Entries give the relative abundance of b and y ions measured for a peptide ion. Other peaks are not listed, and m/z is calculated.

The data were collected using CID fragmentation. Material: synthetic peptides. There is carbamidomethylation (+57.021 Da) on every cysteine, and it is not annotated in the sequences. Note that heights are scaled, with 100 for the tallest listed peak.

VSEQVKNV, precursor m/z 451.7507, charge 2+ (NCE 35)
187.11 39 b(2)
232.13 53 y(2)
316.15 7 b(3)
336.19 3 b(6)^2
358.70 22 y(6)^2
360.22 93 y(3)
393.21 81 b(7)^2
402.22 34 y(7)^2
444.21 46 b(4)
459.29 29 y(4)
543.28 100 b(5)
587.35 44 y(5)
671.37 64 b(6)
716.39 85 y(6)
785.42 76 b(7)
803.43 49 y(7)

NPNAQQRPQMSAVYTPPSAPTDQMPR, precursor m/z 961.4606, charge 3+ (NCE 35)
531.27 5 y(4)
550.26 2 y(10)^2
598.79 73 y(11)^2
626.80 2 b(11)^2
646.30 1 y(5)
649.31 7 y(12)^2
653.30 8 b(6)
662.31 5 b(12)^2
711.85 18 b(13)^2
730.85 2 y(13)^2
747.35 1 y(6)
780.38 3 y(14)^2
793.38 21 b(14)^2
809.40 3 b(7)
815.90 1 y(15)^2
844.40 100 y(7)
859.41 2 y(16)^2
892.43 7 b(16)^2
906.45 2 b(8)
915.44 6 y(8)
924.93 2 y(17)^2
940.96 12 b(17)^2
988.96 1 y(18)^2
1002.47 5 y(9)
1019.99 7 b(19)^2
1034.51 1 b(9)
1037.49 2 y(19)^2
1068.52 14 b(20)^2
1099.52 15 y(10)
1115.54 2 y(20)^2
1119.04 1 b(21)^2
1165.55 2 b(10)
1176.56 2 b(22)^2
1179.57 1 y(21)^2
1196.57 84 y(11)
1240.58 2 b(23)^2
1243.60 2 y(22)^2
1252.59 1 b(11)
1279.12 2 y(23)^2
1297.62 16 y(12)
1306.10 4 b(24)^2
1323.62 2 b(12)
1336.14 2 y(24)^2
1422.69 4 b(13)
1460.68 5 y(13)
1585.75 3 b(14)
1686.80 19 b(15)

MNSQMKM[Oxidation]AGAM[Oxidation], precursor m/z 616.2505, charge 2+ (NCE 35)
237.09 22 y(2)
246.09 34 b(2)
294.11 39 y(3)
333.12 11 b(3)
365.15 29 y(4)
450.19 8 y(8)^2
461.18 22 b(4)
493.71 49 y(9)^2
498.21 2 b(9)^2
512.18 16 y(5)
533.73 21 b(10)^2
550.73 27 y(10)^2
592.22 34 b(5)
640.28 76 y(6)
720.32 11 b(6)
771.32 71 y(7)
867.35 29 b(7)
899.38 26 y(8)
938.39 81 b(8)
986.41 74 y(9)
995.41 31 b(9)
1066.45 100 b(10)
1100.45 2 y(10)

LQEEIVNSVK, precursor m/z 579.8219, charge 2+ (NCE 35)
242.15 23 b(2)
333.21 3 y(3)
371.19 7 b(3)
447.26 12 y(4)
500.24 5 b(4)
523.28 7 y(9)^2
546.32 17 y(5)
613.32 6 b(5)
659.41 11 y(6)
712.39 5 b(6)
788.45 19 y(7)
826.43 2 b(7)
917.49 100 y(8)
1012.53 2 b(9)

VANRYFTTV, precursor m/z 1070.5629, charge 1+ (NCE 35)
441.26 11 b(4)
604.32 4 b(5)
630.31 1 y(5)
751.39 4 b(6)
786.41 5 y(6)
852.44 4 b(7)
900.46 5 y(7)
953.48 12 b(8)
971.49 100 y(8)

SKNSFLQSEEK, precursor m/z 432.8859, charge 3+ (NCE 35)
147.11 3 y(1)
216.13 8 b(2)
246.62 7 y(4)^2
276.16 9 y(2)
282.64 19 b(5)^2
310.65 24 y(5)^2
330.18 45 b(3)
339.18 77 b(6)^2
367.19 32 y(6)^2
403.21 50 b(7)^2
405.20 27 y(3)
417.21 5 b(4)
440.72 2 y(7)^2
484.24 1 y(8)^2
492.23 79 y(4)
511.25 5 b(9)^2
541.26 10 y(9)^2
564.28 41 b(5)
575.77 7 b(10)^2
605.31 3 y(10)^2
620.29 100 y(5)
677.36 44 b(6)
733.37 27 y(6)
805.42 2 b(7)

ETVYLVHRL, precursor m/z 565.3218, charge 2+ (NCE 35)
231.10 3 b(2)
262.67 2 y(4)^2
288.20 16 y(2)
319.21 3 y(5)^2
330.17 6 b(3)
400.74 17 y(6)^2
421.72 5 b(7)^2
425.26 60 y(3)
450.28 19 y(7)^2
493.23 8 b(4)
499.77 100 b(8)^2
500.80 27 y(8)^2
524.33 71 y(4)
606.31 6 b(5)
637.41 46 y(5)
705.38 16 b(6)
800.48 51 y(6)
842.44 10 b(7)
899.55 13 y(7)
998.54 11 b(8)
1000.59 2 y(8)

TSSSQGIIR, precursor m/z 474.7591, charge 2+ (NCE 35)
175.12 19 y(1)
189.09 30 b(2)
276.12 2 b(3)
288.20 44 y(2)
293.69 4 y(5)^2
363.15 19 b(4)
380.72 19 y(7)^2
401.29 7 y(3)
424.24 7 y(8)^2
458.31 89 y(4)
491.21 9 b(5)
586.37 24 y(5)
661.32 13 b(7)
673.40 31 y(6)
760.43 100 y(7)
774.40 24 b(8)
847.46 4 y(8)

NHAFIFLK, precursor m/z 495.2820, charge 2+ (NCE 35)
147.11 3 y(1)
235.61 27 b(4)^2
252.11 40 b(2)
260.20 4 y(2)
323.15 11 b(3)
407.27 7 y(3)
438.26 38 y(7)^2
470.21 14 b(4)
520.35 5 y(4)
583.30 7 b(5)
667.42 31 y(5)
730.37 13 b(6)
738.45 100 y(6)
843.45 16 b(7)

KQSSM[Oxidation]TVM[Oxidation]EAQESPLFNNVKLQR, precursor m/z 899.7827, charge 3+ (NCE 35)
303.18 5 y(2)
416.26 23 y(3)
436.26 5 y(7)^2
509.79 23 y(8)^2
527.73 5 b(9)^2
544.36 36 y(4)
563.25 9 b(10)^2
614.86 45 y(10)^2
627.28 5 b(11)^2
643.42 14 y(5)
658.38 55 y(11)^2
679.31 5 b(6)
691.80 14 b(12)^2
722.90 14 y(12)^2
735.32 9 b(13)^2
757.47 18 y(6)
778.38 41 b(7)
786.93 23 y(13)^2
822.45 36 y(14)^2
840.38 9 b(15)^2
871.51 50 y(7)
886.97 14 y(15)^2
925.41 9 b(8)
960.49 32 y(16)^2
1010.02 14 y(17)^2
1018.58 41 y(8)
1027.96 5 b(18)^2
1054.45 14 b(9)
1060.54 18 y(18)^2
1077.50 9 b(19)^2
1125.49 27 b(10)
1131.66 14 y(9)
1141.54 5 b(20)^2
1177.58 9 y(20)^2
1198.09 9 b(21)^2
1221.09 73 y(21)^2
1228.72 100 y(10)
1253.55 41 b(11)
1262.11 9 b(22)^2
1285.12 32 y(22)^2
1315.75 32 y(11)
1382.59 14 b(12)
1444.79 9 y(12)
1469.62 14 b(13)

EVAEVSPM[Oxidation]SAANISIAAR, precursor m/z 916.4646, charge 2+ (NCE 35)
300.16 5 b(3)
317.19 8 y(3)
429.20 6 b(4)
430.28 5 y(4)
443.76 3 y(9)^2
517.31 31 y(5)
528.27 10 b(5)
609.32 15 y(12)^2
615.30 10 b(6)
630.39 9 y(6)
652.84 5 y(13)^2
702.37 7 y(14)^2
744.44 17 y(7)
766.89 7 y(15)^2
802.41 15 y(16)^2
815.47 24 y(8)
851.94 7 y(17)^2
859.39 8 b(8)
886.51 12 y(9)
946.42 1 b(9)
973.54 8 y(10)
1017.46 8 b(10)
1088.49 10 b(11)
1120.58 5 y(11)
1202.54 3 b(12)
1217.63 88 y(12)
1304.66 100 y(13)
1315.62 21 b(13)
1402.65 3 b(14)
1403.73 17 y(14)
1515.74 11 b(15)
1532.77 2 y(15)
1586.77 5 b(16)
1657.81 5 b(17)